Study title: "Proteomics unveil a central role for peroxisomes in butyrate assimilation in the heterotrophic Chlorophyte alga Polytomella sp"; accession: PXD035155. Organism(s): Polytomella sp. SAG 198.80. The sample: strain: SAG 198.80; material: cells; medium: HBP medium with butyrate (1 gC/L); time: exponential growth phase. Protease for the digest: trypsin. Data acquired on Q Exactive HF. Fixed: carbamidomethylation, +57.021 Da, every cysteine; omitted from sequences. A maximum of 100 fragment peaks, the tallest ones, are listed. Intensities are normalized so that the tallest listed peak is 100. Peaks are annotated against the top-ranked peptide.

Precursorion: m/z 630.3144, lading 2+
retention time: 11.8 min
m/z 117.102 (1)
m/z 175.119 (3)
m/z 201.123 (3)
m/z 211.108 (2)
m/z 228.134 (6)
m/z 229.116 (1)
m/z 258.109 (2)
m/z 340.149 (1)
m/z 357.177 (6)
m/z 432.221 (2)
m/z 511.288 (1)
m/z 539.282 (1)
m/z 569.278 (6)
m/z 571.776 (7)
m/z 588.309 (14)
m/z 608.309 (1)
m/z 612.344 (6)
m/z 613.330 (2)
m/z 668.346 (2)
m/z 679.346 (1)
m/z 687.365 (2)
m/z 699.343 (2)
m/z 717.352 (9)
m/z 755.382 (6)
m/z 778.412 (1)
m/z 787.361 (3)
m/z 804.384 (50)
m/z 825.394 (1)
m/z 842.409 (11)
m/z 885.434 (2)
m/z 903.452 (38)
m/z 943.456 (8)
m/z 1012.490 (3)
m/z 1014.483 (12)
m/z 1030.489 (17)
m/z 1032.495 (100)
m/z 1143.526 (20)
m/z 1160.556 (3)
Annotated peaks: y1 (175.119); y5 (588.309); y6 (717.352); y7 (804.384); y8 (903.452); y9 (1032.495); y10 (1160.556); b2 (228.134); b3 (357.177); y6-H2O (699.343); y7-NH3 (787.361); y8-H2O (885.434); y9-H2O (1014.483); y10-NH3 (1143.526); y10-H2O++ (571.776); b2-NH3 (211.108); b3-NH3 (340.149); int EV-CO (201.123); int EV (229.116); int QE (258.109)
Candidates:
  VQEVSEGNLER, probability 0.99
Elemental formula: C51H86N16O21 | Calculated monoisotopic mass: 1258.6153 Da | Mass error: -0.9 ppm